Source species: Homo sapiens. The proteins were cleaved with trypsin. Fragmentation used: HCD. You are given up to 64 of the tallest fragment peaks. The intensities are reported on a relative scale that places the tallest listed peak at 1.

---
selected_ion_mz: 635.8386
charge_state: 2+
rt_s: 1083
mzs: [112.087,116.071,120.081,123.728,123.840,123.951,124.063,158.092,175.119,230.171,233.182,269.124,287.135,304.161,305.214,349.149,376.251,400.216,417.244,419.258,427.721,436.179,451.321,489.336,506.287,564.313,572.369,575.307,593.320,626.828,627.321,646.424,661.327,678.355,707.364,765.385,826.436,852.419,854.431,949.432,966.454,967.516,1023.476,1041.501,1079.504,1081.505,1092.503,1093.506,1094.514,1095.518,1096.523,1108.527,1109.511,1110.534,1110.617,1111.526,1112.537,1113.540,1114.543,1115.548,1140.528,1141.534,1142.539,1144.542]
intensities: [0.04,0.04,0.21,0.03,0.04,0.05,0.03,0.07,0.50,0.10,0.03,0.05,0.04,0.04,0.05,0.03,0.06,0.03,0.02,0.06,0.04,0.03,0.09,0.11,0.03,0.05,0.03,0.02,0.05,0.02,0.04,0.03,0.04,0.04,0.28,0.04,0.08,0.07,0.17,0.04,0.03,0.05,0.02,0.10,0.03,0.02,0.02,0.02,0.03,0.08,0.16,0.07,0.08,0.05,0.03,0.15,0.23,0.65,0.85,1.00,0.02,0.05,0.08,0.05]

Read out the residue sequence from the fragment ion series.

Precursor neutral mass is 1269.663 Da (m/z 635.8386, charge state 2+).

The y ladder begins at 19.018 (water plus a proton) and is read from the C-terminus:
y1 175.119: +156.101 = R
y2 304.161: +129.042 = E
y3 417.244: +113.083 = L/I
y4 564.313: +147.069 = F
y5 678.355: +114.042 = N
y6 765.385: +87.030 = S
y7 852.419: +87.034 = S
What remains between the final y ion and the whole peptide (MH+)? 418.25 = N with the terminal +304.21

b-ion ladder, read starting at the N-terminus, from a single proton (1.007):
b1 419.258: +418.251 = N with the terminal +304.21
b2 506.287: +87.029 = S
b3 593.320: +87.033 = S
b4 707.364: +114.044 = N
b5 854.431: +147.067 = F
b6 967.516: +113.085 = L/I
Delta mass, final b ion to full peptide (MH+ minus water): 285.14 = possibly E + R, or V + W (order not shown)

The matching peptide is [TMTpro]-NSSNFIER; 1269.664 Da is its calculated mass. The steps do not tell L from I, so the letters chosen there are not shown by the ladders.

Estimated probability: 0.99
Peak labels:
- y1, 175.119
- y2, 304.161
- y3, 417.244
- y4, 564.313
- y5, 678.355
- y6, 765.385
- y7, 852.419
- b1, 419.258
- b2, 506.287
- b3, 593.320
- b4, 707.364
- b5, 854.431
- b6, 967.516
- y1-NH3, 158.092
- y2-NH3, 287.135
- y3-NH3, 400.216
- y5-NH3, 661.327
- b3-H2O, 575.307
- a5, 826.436
- precursor-H2O 2+, 626.828
- precursor-NH3 2+, 627.321
- int SNF, 349.149
- int SSNF, 436.179
- imm(R-NH3), 112.087
- imm(F), 120.081
- cleaved tag, 305.214